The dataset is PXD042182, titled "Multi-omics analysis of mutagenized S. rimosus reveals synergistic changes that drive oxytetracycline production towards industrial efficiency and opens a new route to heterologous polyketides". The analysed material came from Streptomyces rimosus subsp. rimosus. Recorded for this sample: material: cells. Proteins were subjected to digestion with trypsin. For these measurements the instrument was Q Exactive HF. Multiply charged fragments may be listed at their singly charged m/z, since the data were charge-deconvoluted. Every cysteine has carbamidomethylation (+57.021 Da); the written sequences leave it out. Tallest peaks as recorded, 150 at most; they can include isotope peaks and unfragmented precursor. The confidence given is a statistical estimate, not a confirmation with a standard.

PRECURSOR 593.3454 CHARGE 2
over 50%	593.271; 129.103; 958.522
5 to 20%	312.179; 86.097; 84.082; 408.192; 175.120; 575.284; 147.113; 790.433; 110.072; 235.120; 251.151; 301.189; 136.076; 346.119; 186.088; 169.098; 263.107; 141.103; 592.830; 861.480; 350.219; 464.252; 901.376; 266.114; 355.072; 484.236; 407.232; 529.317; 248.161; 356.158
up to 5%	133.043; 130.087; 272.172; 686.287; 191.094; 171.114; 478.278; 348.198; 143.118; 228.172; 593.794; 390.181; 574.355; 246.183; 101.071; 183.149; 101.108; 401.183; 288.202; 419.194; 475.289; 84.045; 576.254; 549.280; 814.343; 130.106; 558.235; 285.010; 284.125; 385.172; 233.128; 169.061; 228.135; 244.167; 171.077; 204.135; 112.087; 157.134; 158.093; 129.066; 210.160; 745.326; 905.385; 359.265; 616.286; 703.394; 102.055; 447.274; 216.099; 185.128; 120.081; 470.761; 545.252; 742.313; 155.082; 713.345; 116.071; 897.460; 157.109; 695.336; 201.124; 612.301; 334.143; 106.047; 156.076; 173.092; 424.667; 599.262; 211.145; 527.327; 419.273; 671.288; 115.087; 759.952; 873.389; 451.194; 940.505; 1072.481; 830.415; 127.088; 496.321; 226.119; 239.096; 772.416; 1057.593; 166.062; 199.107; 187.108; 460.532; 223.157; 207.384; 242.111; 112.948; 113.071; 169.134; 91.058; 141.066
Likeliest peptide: KVPASEVGATVK [confident]
Formula: C52H92N14O17; Mass error: -0.2 ppm; Explained intensity: 28%; Bonds covered: 7 of 11; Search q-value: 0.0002; Protein match: Lytic transglycosylase (SRIMR7_31170, A0ABY3ZA27); Residues: 456-467; Taxon: Streptomyces rimosus; Observed mass: 1184.676 Da
Annotation:
  147.113 y1
  246.183 y2
  475.289 y5
  574.355 y6
  790.433 y8
  958.522 y10
  1057.593 y11
  228.172 b2
  940.505 b10
  470.761 b10²⁺
  129.103 y1-H2O
  130.087 y1-NH3
  772.416 y8-H2O
  210.160 b2-H2O
  211.145 b2-NH3
  101.108 a1
  84.045 E-H2O immonium
  84.082 K-NH3 immonium
  102.055 E immonium
  130.106 y1-H2O 13C